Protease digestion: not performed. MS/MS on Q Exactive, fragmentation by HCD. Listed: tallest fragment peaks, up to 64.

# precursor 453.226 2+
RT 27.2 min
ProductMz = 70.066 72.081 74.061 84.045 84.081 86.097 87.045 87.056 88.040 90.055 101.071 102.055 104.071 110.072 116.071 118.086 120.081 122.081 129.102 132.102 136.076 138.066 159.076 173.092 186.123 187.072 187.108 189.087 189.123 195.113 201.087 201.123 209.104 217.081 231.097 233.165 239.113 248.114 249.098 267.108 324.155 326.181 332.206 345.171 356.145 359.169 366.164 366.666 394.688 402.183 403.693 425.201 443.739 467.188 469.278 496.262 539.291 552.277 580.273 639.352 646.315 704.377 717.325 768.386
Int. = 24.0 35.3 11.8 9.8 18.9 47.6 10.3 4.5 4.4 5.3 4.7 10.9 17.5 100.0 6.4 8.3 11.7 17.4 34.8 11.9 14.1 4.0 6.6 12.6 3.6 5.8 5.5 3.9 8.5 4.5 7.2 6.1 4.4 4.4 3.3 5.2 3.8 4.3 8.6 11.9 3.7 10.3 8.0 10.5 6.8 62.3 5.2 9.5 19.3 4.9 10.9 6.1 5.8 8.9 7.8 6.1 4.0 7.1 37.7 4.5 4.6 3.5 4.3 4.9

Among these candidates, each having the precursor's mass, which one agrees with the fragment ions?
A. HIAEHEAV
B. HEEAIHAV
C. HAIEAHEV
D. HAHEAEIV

B, i.e. HEEAIHAV.

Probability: 99%
Ions assigned:
imm(V) 72.081
imm(E-H2O) 84.045
imm(L/I) 86.097
imm(E) 102.055
imm(H) 110.072
y1 118.086
internal EA-CO 173.092
y2 189.123
internal EA 201.087
internal HA 209.104
a2 239.113
b2-H2O 249.098
b2 267.108
y3 326.181
b6++ 359.169
b7++ 394.688
b4 467.188
a5 552.277
b5 580.273
y6 639.352
b6 717.325
y7 768.386